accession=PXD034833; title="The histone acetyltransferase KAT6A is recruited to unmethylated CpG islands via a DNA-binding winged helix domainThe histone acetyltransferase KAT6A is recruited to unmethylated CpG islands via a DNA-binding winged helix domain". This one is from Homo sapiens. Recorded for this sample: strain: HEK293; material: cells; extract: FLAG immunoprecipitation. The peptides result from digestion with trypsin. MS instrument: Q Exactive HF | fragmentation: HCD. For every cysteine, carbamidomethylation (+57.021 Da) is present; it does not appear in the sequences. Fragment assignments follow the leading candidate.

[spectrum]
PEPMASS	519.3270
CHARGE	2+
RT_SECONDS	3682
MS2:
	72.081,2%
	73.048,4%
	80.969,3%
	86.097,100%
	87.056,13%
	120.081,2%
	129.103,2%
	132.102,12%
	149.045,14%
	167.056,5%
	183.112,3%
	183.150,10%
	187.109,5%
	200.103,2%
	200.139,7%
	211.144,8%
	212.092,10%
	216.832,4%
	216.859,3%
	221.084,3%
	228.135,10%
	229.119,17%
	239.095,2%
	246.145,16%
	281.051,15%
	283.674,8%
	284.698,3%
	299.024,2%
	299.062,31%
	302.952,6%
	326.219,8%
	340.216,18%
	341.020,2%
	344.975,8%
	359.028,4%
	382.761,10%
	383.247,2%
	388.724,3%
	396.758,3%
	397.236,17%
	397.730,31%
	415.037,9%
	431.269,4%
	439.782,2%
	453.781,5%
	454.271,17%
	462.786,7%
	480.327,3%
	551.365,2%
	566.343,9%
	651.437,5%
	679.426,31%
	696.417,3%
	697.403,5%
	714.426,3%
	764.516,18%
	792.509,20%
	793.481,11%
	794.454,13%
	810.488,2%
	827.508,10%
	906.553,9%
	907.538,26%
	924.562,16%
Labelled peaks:
- 86.097: imm(L/I)
- 87.056: imm(N)
- 132.102: y1
- 183.150: a2
- 200.103: internal AQ
- 211.144: b2
- 228.135: y2-H2O
- 229.119: y2-NH3
- 246.145: y2
- 340.216: b6^2
- 396.758: b7^2
- 453.781: b8^2
- 454.271: y8-NH3^2
- 462.786: y8^2
- 480.327: b4
- 551.365: b5
- 566.343: internal PLRAQ
- 679.426: b6
- 697.403: y6-NH3
- 714.426: y6
- 764.516: a7
- 792.509: b7
- 810.488: y7-NH3
- 827.508: y7
- 906.553: b8
- 907.538: y8-NH3
- 924.562: y8
Candidate sequences:
1) LPLRAQINL (confidence 0.99)
PTMs: none | Chemical formula: C47H84N14O12 | Backbone bonds with an ion: 8 of 8 | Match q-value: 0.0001 | Species: Homo sapiens | Measured neutral mass: 1036.639 Da | Order taken from the database: none